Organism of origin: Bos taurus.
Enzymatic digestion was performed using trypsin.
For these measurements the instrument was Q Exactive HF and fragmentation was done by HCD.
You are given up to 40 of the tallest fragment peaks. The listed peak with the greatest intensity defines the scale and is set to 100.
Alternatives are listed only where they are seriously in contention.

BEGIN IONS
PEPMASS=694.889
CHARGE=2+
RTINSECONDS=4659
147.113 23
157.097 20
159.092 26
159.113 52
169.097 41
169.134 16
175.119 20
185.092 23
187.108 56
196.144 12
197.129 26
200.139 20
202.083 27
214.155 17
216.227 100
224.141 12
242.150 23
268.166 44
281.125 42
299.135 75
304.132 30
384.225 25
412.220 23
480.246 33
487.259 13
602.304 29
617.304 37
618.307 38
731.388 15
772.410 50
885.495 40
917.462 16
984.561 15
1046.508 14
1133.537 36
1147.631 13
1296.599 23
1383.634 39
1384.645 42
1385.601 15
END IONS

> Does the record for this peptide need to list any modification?
No.

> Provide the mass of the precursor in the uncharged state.
With 1.00728 as the proton mass, (m/z − 1.00728) × 2 = 1387.763 Da.

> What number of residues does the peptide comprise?
Number of residues: 12.

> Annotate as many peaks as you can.
y1 175.12, y5 602.30, y7 772.41, y8 885.50, y9 984.56, y10 1147.63, b2 242.15, b2-H2O 224.14, b4-NH3 487.26, a2 214.16

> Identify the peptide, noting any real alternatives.
QLYVLGLPAMQR - 99%

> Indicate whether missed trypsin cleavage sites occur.
The peptide contains none.